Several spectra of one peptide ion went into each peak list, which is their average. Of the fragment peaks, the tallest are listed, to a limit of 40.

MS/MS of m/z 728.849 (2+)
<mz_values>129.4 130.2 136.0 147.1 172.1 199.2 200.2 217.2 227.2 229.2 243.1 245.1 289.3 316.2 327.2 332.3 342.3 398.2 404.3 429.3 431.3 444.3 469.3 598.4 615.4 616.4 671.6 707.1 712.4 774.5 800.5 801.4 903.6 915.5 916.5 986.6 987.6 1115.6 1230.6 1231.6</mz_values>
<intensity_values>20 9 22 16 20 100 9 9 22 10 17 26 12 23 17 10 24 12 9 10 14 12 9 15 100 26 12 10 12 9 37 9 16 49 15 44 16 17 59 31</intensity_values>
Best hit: LIDEADANPNDAAK 99%
Formula: C60H97N17O25; Calculated monoisotopic mass: 1455.6842 Da; Intensity explained: 67%; Residues the ladder does not order: A7-N8, P9-N10
Fragment ions: y1 = 147.1, a2 = 199.2, b2 = 227.2, y3 = 289.3, b3 = 342.3, y4 = 404.3, y6-NH3 = 598.4, y6 = 615.4, y6 isotope = 616.4, y7-NH3 = 712.4, y8 = 800.5, y8 isotope = 801.4, y9 = 915.5, y9 isotope = 916.5, y10 = 986.6, y10 isotope = 987.6, y11 = 1115.6, y12 = 1230.6, y12 isotope = 1231.6

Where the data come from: Sample species: Zea mays. Ions fragmented via HCD. Fragment m/z values are accurate only to about 0.5.